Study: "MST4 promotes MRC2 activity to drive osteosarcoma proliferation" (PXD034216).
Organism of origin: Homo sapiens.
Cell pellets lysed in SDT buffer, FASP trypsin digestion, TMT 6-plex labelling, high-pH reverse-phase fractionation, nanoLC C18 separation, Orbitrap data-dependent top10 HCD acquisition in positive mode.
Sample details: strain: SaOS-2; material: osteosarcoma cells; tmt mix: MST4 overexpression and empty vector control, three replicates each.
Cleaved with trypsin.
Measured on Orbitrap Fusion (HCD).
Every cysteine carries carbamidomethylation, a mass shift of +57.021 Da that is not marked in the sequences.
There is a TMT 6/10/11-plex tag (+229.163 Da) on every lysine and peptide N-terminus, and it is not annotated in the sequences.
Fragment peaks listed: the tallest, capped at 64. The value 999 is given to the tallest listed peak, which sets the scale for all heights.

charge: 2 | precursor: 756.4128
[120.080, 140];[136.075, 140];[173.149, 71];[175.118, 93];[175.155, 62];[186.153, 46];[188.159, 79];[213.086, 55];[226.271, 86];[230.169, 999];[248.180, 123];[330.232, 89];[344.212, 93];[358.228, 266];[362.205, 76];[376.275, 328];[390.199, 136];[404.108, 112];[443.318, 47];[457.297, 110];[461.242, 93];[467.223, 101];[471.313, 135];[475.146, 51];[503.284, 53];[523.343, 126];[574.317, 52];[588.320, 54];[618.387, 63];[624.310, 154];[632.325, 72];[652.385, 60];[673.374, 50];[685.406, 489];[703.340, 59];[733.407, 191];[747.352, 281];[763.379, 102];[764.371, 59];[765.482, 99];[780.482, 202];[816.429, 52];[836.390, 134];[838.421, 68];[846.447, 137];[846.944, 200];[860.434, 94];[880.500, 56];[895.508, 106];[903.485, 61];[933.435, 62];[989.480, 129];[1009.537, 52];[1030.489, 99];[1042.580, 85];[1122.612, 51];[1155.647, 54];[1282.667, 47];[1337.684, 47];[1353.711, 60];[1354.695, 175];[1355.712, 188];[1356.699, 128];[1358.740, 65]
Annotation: 230.169 tag ion | 376.275 y1 | 747.352 b4 | 120.080 immonium F | 390.199 b1 | 989.480 b6 | 523.343 y2 | 860.434 b5 | 362.205 a1 | 632.325 b3 | 652.385 y3 | 880.500 y5 | 503.284 b2 | 1009.537 y6 | 1122.612 y7
Call: CLEDLEFK
Assignment confidence: 99%
PTMs: only the fixed ones
Precursor mass error: +0.2 ppm
Intensity explained: 34%
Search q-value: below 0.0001
Protein match: Pericentrin (PCNT, O95613)
Residues: 430-437
Taxon: Homo sapiens
Measured neutral mass: 1510.811 Da
Stretches of unproven order: none